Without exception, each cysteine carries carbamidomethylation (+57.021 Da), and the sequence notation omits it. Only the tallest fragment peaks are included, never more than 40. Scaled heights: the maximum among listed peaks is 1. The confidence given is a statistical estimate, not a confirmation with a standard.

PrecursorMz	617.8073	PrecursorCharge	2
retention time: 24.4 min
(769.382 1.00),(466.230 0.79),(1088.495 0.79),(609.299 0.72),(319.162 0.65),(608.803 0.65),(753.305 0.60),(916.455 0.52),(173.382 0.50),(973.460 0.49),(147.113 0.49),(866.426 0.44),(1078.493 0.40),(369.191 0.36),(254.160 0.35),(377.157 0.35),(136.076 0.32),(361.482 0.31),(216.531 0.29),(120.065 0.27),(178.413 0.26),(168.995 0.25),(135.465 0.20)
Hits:
* RPN[Deamidated]SEAIFGDK (confidence 0.99)
Mods: deamidation on N3
Calculated monoisotopic mass: 1233.5990 Da
Error: +0.9 ppm
Explained intensity: 70%
Backbone bonds with an ion: 7 of 10
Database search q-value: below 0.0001
Species: Ferrimicrobium acidiphilum
Neutral mass: 1233.600 Da
Peaks accounted for:
147.113	y1
319.162	y3
466.230	y4
866.426	y8
1078.493	y10
254.160	b2
369.191	b3
769.382	b7
916.455	b8
973.460	b9
1088.495	b10
608.803	precursor-H2O^2
609.299	precursor-NH3^2

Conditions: This sample is of Ferrimicrobium acidiphilum DSM 19497 origin. Conditions of this sample: strain: DSM 19497; material: cells. Digestion of the proteins employed trypsin. For these measurements the instrument was Orbitrap Fusion and fragmentation was done by HCD.